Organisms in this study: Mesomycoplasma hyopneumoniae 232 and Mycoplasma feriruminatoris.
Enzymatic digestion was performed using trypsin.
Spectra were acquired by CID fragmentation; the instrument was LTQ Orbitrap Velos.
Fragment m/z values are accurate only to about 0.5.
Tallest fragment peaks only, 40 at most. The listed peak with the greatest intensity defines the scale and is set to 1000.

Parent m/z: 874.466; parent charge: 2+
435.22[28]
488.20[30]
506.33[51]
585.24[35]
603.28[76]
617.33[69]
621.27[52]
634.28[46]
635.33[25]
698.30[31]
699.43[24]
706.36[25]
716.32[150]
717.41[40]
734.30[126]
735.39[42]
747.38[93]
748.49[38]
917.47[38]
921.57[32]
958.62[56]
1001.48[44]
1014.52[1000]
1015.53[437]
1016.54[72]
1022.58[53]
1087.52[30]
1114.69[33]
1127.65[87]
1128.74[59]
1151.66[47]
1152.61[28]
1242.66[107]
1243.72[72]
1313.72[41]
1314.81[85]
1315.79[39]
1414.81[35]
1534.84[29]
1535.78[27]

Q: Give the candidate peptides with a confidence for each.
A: {"SFVTADLPGLIQGASSGK": "firm"}

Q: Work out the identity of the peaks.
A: 1014.52 y(11)+, 1015.53 y(11)+ isotope, 716.32 b(7)-H2O+, 734.30 b(7)+, 1242.66 y(13)+ or b(12)+, 747.38 y(8)+, 1127.65 y(12)+, 603.28 b(6)-H2O+, 617.33 y(7)-NH3+, 1128.74 y(12)+ isotope, 621.27 b(6)+, 634.28 y(7)+, 1001.48 b(10)+, 735.39 b(7)+ isotope, 1313.72 y(14)+, 717.41 b(7)-H2O+ isotope, 748.49 y(8)+ isotope, 917.47 y(10)+, 1414.81 y(15)+, 1114.69 b(11)+, 435.22 b(4)+, 635.33 y(7)+ isotope, 706.36 a(7)+

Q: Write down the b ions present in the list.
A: b4, b6, b7, b10 and b11.